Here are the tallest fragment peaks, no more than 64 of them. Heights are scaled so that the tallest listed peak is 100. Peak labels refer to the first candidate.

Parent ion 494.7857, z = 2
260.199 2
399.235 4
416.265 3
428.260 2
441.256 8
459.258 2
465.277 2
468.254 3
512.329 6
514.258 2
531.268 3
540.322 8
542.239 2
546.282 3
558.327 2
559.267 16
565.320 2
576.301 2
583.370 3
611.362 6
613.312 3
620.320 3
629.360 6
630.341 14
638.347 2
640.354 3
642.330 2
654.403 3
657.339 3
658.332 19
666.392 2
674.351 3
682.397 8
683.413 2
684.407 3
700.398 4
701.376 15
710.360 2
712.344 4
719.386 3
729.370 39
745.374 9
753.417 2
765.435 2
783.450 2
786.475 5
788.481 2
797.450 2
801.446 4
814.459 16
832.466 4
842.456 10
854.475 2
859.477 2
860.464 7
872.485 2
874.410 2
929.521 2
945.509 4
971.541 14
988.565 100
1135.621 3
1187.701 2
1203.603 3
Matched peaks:
- 260.199: y2
- 832.466: y7
- 399.235: b3
- 559.267: b4
- 658.332: b5
- 729.370: b6
- 842.456: b7
- 814.459: y7-H2O
- 542.239: b4-NH3
- 712.344: b6-NH3
- 531.268: a4
- 630.341: a5
- 701.376: a6
- 988.565: precursor
Rank 1: REIC[Carbamidomethyl]VAIK, 0.99
Chemical formula: C42H77N13O12S
Share of listed intensity explained: 59%
Backbone bonds with an ion: 6 of 7
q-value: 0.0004
Protein match: Ephrin type-A receptor 4 (Epha4, Q03137)
Protein positions: 646-653
Species: Mus musculus

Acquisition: Sample source (organism): Mus musculus. Experimental condition: extract: BONCAT-labelled protein enrichment (DBCO beads). The peptides result from digestion with trypsin. MS used: timsTOF Pro.